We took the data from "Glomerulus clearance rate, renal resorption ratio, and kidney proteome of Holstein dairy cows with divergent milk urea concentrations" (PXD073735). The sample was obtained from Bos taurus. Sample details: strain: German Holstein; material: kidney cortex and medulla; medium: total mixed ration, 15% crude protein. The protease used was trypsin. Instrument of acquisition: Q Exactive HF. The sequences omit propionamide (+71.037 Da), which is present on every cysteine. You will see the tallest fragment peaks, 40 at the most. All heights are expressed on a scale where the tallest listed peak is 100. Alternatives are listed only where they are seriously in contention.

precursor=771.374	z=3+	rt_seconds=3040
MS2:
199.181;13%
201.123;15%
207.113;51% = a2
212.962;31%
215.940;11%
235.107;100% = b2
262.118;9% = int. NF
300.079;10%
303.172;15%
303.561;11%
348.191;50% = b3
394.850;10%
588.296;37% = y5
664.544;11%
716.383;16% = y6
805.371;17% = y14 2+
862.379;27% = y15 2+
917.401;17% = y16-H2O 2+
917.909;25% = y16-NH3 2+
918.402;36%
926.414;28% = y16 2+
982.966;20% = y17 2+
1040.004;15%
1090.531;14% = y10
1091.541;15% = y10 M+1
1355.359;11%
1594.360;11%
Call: AYLLQNFNEEGSTEKPSQEK
Chance of being right: 0.90
Other possibilities: none
Modified residues: none
Molecular formula: C100H154N26O37
Share of listed intensity explained: 68%
Cleavages seen: 8 of 19
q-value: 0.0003
Precursor neutral mass: 2311.100 Da